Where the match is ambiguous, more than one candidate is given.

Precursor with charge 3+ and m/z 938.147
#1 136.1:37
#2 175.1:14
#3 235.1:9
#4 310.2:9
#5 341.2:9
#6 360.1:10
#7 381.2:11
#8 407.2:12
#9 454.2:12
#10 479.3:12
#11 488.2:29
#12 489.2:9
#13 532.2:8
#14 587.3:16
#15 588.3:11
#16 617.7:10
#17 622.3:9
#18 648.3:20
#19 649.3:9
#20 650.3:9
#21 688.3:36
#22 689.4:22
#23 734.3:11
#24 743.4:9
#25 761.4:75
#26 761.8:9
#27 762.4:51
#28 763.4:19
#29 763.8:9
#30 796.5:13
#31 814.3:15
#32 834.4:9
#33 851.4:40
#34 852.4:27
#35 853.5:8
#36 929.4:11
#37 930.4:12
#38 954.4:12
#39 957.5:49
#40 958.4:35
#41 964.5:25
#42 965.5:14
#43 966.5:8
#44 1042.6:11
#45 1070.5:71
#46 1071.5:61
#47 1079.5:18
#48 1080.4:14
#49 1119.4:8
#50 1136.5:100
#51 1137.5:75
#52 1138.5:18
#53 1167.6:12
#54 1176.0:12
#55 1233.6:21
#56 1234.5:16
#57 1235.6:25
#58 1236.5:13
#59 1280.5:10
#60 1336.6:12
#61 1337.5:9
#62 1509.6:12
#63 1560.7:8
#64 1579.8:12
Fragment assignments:
y1 +R 175.1
y3 +NA 360.1
y4 +Q 488.2
y5 +V 587.3
y6 +T 688.3
y7 +Y 851.4
y8 +L 964.5
y9 +D 1079.5
y10 +G 1136.5
y11 +V 1235.6
y12 +T 1336.6
y15 +AGD 1579.8
b6 648.3
b7 +L 761.4
b7^2 381.2
b9 +PV 957.5
b9^2 479.3
b10 +I 1070.5
b11 +Y 1233.6
y7-17 834.4
b7-18 743.4
b15-17 1560.7
a10 1042.6
immonium Y 136.1
y4+i 489.2
b6+i 649.3
y7+i 852.4
b9+i 958.4
y8+i 965.5
b10+i 1071.5
y9+i 1080.4
y10+i 1137.5
b11+i 1234.5
y11+i 1236.5
y12+i 1337.5
Proposed sequence: HGLPENLPVIYAGDTVGDLYTVQNAR [almost certain, 99%]
Modified residues: none | Calculated mass: 2811.4192 Da | Explained intensity: 72% | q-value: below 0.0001 | Observed mass: 2811.419 Da

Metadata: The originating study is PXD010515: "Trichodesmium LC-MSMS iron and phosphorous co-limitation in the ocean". Sampled organism(s): Trichodesmium erythraeum IMS101. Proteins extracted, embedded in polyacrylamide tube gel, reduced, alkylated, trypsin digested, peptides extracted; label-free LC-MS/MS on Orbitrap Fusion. The sample: strain: IMS101. Peptides were generated by digestion with trypsin. For these measurements the instrument was Orbitrap Fusion. Low-resolution MS/MS; allow 0.5 m/z on fragment masses.